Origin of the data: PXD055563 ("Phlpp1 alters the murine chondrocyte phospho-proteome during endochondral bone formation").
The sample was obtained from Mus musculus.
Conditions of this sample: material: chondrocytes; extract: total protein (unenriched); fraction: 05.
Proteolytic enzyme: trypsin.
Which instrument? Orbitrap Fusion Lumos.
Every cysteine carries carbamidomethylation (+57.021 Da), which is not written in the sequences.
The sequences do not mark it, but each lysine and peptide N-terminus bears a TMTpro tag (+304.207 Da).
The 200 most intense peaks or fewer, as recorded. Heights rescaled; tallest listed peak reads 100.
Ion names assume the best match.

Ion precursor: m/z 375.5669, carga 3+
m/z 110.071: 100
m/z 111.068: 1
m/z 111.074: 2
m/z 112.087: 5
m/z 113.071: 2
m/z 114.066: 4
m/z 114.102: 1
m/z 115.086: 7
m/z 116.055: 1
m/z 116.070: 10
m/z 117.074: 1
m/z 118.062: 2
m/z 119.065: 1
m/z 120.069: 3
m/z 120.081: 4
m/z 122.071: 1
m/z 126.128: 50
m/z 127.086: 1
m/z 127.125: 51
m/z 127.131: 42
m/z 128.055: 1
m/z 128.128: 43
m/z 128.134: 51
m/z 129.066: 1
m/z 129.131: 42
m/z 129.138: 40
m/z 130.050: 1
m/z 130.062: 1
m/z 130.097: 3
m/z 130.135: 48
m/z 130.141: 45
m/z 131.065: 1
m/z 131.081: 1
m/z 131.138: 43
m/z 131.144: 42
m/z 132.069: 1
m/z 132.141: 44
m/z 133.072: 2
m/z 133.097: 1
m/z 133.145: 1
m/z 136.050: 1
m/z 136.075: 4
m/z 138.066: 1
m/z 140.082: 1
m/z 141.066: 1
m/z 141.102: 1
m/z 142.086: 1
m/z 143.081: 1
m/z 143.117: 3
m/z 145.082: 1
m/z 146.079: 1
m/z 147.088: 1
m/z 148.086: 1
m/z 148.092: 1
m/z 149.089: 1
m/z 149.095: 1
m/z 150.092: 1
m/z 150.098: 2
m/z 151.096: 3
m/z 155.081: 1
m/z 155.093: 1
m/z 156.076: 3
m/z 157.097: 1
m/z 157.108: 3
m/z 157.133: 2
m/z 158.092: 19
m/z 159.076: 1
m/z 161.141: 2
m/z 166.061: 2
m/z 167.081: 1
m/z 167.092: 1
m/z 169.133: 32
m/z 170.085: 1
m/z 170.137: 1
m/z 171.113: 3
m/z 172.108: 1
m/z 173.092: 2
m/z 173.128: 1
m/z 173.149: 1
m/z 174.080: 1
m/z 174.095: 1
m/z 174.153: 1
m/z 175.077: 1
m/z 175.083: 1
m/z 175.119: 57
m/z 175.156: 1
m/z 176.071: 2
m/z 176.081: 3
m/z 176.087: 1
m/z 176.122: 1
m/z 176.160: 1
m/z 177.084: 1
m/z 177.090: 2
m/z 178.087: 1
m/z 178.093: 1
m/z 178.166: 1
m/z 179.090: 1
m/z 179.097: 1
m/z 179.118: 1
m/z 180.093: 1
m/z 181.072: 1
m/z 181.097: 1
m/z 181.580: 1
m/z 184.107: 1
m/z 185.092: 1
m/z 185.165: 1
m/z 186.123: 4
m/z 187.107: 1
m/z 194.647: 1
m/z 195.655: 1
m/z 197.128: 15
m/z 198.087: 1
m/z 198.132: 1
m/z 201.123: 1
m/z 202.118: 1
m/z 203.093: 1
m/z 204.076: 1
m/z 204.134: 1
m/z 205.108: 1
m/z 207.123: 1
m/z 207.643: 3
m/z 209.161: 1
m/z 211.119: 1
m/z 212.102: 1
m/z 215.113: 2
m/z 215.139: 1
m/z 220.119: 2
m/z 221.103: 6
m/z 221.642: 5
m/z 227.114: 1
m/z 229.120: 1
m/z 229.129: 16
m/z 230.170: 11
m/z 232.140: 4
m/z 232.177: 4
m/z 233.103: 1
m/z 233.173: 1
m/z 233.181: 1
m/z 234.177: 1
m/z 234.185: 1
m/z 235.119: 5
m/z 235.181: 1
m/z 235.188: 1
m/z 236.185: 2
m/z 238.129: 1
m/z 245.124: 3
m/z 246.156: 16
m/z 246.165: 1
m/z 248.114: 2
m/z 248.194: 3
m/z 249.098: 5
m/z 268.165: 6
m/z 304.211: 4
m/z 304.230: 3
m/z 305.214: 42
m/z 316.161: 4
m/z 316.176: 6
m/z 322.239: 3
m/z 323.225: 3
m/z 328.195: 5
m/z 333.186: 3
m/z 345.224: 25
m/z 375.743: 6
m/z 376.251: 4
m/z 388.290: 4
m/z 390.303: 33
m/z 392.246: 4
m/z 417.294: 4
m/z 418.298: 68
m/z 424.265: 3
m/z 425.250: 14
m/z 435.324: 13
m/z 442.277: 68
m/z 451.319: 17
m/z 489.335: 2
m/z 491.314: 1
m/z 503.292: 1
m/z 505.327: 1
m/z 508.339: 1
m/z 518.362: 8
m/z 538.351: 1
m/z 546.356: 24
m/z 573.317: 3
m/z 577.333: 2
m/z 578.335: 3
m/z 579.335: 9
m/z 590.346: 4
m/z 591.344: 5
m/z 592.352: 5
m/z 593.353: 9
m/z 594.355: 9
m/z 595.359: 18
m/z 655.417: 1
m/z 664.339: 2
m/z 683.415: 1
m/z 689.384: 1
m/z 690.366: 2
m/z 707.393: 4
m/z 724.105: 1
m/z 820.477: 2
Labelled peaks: [(175.119, "y1 +R"), (246.156, "y2 +A"), (345.224, "y3 +V"), (442.277, "y4 +P"), (221.642, "y4++"), (579.335, "y5 +H"), (707.393, "y6 +Q"), (418.298, "b1 +L"), (546.356, "b2 +Q"), (683.415, "b3 +H"), (157.108, "y1-H2O"), (158.092, "y1-NH3"), (229.129, "y2-NH3"), (328.195, "y3-NH3"), (424.265, "y4-H2O"), (425.250, "y4-NH3"), (690.366, "y6-NH3"), (390.303, "a1"), (518.362, "a2"), (655.417, "a3"), (143.117, "int VA-CO"), (169.133, "int PV-CO"), (171.113, "int VA"), (197.128, "int PV"), (207.123, "int HP-CO"), (235.119, "int HP"), (268.165, "int PVA"), (110.071, "H immonium"), (112.087, "R-NH3 immonium"), (305.214, "tag ion"), (126.128, "reporter"), (127.125, "reporter"), (127.131, "reporter"), (128.128, "reporter"), (128.134, "reporter"), (129.131, "reporter"), (129.138, "reporter"), (130.135, "reporter"), (130.141, "reporter"), (131.138, "reporter"), (131.144, "reporter"), (132.141, "reporter"), (133.145, "reporter"), (111.074, "H immonium 13C"), (170.137, "int PV-CO 13C"), (198.132, "int PV 13C")]
Top candidate: LQHPVAR (confidence 99%)
Theoretical neutral mass: 1123.6787 Da
Bond coverage: 6 of 6
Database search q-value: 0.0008
Source protein: Transforming acidic coiled-coil-containing protein 2 (Tacc2, Q9JJG0)
Residues: 793-799
Neutral mass: 1123.679 Da